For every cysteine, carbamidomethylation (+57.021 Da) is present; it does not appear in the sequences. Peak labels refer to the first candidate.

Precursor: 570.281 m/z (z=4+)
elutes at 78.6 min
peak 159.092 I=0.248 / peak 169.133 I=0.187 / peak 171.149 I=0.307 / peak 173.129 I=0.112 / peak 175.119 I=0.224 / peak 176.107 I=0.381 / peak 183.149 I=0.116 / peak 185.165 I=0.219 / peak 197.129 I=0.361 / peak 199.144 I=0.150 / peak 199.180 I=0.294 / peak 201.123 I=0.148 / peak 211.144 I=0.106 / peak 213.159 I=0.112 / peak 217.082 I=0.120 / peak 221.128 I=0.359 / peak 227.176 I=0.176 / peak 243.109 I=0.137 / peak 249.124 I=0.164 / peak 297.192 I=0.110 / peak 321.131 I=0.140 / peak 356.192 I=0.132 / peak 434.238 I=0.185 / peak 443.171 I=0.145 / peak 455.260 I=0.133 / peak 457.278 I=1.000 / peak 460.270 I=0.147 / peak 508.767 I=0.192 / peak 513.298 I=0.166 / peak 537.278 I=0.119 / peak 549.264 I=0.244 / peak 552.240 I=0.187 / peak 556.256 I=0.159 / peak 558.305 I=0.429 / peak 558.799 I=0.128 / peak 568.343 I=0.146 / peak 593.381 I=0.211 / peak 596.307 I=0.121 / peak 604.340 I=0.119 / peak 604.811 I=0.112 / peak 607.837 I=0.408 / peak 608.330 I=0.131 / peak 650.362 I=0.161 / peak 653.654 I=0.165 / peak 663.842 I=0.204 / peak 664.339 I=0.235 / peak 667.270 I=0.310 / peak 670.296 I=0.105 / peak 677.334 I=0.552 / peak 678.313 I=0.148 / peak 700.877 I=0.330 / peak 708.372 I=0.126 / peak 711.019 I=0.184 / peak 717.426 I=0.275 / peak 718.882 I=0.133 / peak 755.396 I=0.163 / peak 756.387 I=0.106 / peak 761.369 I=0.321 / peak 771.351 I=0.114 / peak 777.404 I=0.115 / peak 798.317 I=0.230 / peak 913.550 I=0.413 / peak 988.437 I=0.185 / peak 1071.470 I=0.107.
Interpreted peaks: 175.119 (y1) | 221.128 (a2) | 249.124 (b2) | 537.278 (y4) | 596.307 (y15+++) | 653.654 (y17+++) | 677.334 (y18+++) | 708.372 (y12++) | 711.019 (y19+++) | 761.369 (y6)
Candidate peptides: {"FTAGDFSHTVIQNVSHAQYR": "90%"}
Molecular formula: C101H148N30O31 | Calculated mass: 2277.0927 Da | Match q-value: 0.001 | From protein: V-type proton ATPase subunit D (WBGene00104883, A0A2A6BA32) | Protein positions: 83-102 | Organism: Pristionchus pacificus | Precursor neutral mass: 2277.095 Da

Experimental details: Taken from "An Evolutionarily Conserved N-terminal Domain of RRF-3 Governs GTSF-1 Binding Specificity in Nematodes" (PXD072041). Species in the dataset: Caenorhabditis briggsae and Pristionchus pacificus. Digestion enzyme: trypsin. The peptide ions were fragmented by HCD; the mass spectrometer was Q Exactive Plus.